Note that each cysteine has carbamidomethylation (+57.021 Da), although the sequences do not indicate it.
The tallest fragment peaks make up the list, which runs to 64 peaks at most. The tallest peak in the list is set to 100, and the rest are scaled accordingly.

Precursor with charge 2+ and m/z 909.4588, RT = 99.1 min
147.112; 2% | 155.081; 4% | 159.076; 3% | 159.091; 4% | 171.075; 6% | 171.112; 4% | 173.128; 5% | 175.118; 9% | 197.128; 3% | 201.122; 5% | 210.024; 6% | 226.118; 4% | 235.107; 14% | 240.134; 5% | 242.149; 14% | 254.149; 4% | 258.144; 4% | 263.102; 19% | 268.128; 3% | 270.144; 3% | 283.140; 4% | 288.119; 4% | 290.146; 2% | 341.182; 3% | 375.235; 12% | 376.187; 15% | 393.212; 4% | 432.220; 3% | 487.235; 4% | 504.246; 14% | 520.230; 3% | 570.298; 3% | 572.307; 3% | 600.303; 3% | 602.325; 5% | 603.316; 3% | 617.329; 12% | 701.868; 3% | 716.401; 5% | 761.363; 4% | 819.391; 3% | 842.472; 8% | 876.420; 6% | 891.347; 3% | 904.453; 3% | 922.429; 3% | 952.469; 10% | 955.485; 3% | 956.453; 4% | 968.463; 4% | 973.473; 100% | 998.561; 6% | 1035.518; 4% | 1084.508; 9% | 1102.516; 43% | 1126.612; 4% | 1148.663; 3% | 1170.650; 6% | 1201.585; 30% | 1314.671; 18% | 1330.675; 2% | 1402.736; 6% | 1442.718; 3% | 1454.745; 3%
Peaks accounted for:
  973.473 y11
  1102.516 y12
  1201.585 y13
  263.102 b2
  1314.671 y14
  376.187 b3
  242.149 internal LQ
  235.107 a2
  504.246 b4
  617.329 b5
  375.235 y3
  175.118 y1
  1084.508 y12-H2O
  876.420 y10
  173.128 internal SL-CO
  201.122 internal SL
  716.401 b6
  487.235 y11 2+
  155.081 internal PG
  956.453 y11-NH3
  1442.718 y15
  819.391 y9
  600.303 b5-NH3
  159.076 internal SA
Putative peptide: DFLQLVEPGGGGSAN(deam)SLR (90%)
Modified residues: deamidation on N15
Calculated monoisotopic mass: 1816.8955 Da
Precursor error: +4.1 ppm
Intensity explained: 69%
Bonds covered: 10 of 17
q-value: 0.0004
Protein: Semaphorin-3B (SEMA3B, Q13214)
Residues: 691-708
Organism: Homo sapiens
Precursor neutral mass: 1816.903 Da

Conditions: Taxonomy: Homo sapiens. Experimental condition: material: decellularized lung tissue. Digested with trypsin. Mass spectrometer Orbitrap Fusion Lumos, fragmentation HCD.